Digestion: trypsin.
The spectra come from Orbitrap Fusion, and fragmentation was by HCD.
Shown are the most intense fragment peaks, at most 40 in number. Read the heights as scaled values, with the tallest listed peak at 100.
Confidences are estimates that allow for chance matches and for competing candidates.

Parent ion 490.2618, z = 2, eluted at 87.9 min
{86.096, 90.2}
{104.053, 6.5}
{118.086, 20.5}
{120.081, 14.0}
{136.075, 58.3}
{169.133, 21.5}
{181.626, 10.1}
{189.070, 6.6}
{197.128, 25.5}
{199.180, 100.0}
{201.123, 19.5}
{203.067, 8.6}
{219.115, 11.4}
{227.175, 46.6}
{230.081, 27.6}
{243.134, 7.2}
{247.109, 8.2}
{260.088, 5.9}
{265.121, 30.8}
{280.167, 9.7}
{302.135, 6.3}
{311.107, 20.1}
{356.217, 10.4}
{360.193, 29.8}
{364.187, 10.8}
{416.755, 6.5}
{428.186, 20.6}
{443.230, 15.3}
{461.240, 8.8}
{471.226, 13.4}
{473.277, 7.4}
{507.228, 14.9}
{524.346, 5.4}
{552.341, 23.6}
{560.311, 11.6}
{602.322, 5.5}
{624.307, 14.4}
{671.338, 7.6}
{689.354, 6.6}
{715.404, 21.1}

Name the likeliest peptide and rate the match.
LLEPVYM(ox)V 98%

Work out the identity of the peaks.
118.09 (y1), 265.12 (y2), 428.19 (y3), 624.31 (y5), 227.18 (b2), 356.22 (b3), 552.34 (b5), 715.40 (b6), 201.12 (y2-CH4SO), 247.11 (y2-H2O), 364.19 (y3-CH4SO), 560.31 (y5-CH4SO), 689.35 (y6-CH4SO), 199.18 (a2), 524.35 (a5), 169.13 (internal PV-CO), 197.13 (internal PV), 243.13 (internal LE), 311.11 (internal YM(ox)), 360.19 (internal PVY), 507.23 (internal PVYM(ox)), 86.10 (imm L/I), 104.05 (imm M), 136.08 (imm Y)

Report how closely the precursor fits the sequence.
Calculated m/z 490.2621 implies an error of -0.6 ppm.

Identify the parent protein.
Elongation factor 2 (LOS1, Q9ASR1), residues 725 to 732 (shared; other genes: 6).